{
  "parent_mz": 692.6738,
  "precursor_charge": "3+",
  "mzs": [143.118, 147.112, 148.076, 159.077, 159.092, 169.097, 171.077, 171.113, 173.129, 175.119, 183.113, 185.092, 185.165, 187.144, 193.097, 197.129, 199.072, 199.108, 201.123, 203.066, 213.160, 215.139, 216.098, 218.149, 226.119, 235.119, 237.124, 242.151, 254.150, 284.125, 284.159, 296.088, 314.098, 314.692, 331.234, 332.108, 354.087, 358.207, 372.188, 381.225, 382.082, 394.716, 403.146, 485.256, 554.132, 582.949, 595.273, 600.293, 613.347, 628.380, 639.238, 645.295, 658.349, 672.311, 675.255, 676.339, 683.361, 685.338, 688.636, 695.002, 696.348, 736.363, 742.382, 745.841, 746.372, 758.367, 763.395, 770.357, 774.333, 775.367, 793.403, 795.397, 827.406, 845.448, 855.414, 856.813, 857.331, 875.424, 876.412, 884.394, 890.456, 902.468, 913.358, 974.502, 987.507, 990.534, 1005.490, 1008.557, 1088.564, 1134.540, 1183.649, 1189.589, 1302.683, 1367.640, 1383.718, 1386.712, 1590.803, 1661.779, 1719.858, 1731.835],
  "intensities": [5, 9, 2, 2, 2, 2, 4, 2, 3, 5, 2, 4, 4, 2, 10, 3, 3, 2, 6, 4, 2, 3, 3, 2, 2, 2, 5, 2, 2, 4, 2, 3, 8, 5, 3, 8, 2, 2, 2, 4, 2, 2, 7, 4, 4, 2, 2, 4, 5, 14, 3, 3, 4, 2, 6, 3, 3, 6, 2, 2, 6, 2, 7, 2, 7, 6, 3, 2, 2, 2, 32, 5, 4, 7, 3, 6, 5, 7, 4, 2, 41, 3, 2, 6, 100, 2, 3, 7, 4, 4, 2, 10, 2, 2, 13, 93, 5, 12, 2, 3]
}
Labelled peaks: y1 (147.112); y3 (381.225); y6 (696.348); y7 (793.403); y8 (890.456); y9 (987.507); y10 (1088.564); y11 (1189.589); y12 (1302.683); b3 (332.108); b4 (403.146); b7 (675.255); b8 (774.333); y9-H2O 2+ (485.256); b2-H2O (199.072); b3-H2O (314.098); AS internal (159.077); TP-CO internal (171.113); PS internal (185.092); VI-CO internal (185.165); IT-CO internal (187.144); IT-H2O internal (197.129); TP internal (199.108); SD internal (203.066); VI internal (213.160); IT internal (215.139); SQ internal (216.098); PH internal (235.119); SQGV internal (372.188)
Peptide candidates:
  [+42.0106]-SSDASQGVITTPPPPSMPHK, probability 99%
Molecular formula: C89H142N24O31S
Calculated mass: 2074.9994 Da
Explained intensity: 43%
Bonds covered: 12 of 19
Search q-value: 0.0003
Order not fixed by the main ion series: S1-D3, S5-G7, P15-M17, P18-H19

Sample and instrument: The biological material was derived from Homo sapiens. Experimental condition: material: kidney glomeruli (laser-microdissected, FFPE biopsy); clinical group: membranous nephropathy. Proteolytic enzyme: trypsin. Instrument of acquisition: Q Exactive.